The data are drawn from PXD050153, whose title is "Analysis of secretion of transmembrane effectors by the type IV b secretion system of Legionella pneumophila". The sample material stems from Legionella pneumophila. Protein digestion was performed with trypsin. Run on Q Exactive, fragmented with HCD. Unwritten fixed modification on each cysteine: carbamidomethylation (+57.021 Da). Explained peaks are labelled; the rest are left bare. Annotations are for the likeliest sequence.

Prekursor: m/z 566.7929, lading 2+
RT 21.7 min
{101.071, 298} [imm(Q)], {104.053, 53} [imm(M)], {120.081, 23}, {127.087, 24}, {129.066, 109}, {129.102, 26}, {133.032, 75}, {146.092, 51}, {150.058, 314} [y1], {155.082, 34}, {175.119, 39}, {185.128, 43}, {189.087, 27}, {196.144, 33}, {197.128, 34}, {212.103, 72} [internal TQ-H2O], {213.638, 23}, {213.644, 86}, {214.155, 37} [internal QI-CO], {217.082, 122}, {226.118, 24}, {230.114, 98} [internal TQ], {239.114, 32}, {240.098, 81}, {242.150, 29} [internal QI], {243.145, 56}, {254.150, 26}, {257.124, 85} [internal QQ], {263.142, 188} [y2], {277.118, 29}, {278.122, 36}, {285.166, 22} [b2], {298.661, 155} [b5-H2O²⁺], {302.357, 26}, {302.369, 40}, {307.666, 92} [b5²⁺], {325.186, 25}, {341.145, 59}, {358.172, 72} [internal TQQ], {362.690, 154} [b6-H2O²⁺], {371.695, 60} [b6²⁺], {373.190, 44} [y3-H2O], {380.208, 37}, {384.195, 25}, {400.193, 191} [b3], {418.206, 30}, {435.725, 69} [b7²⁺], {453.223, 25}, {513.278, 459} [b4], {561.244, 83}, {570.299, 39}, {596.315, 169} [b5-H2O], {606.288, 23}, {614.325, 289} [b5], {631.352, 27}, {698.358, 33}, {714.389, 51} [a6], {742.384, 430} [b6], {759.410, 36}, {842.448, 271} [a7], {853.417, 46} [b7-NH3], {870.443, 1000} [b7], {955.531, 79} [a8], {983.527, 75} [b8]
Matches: {"RQDITQQIM": "high"}
Mods: none | Elemental formula: C46H81N15O16S | Calculated mass: 1131.5706 Da | Mass error: +0.5 ppm | Bonds covered: 7 of 8 | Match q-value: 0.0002 | Neutral mass: 1131.571 Da | Specificity: one end was not made by the enzyme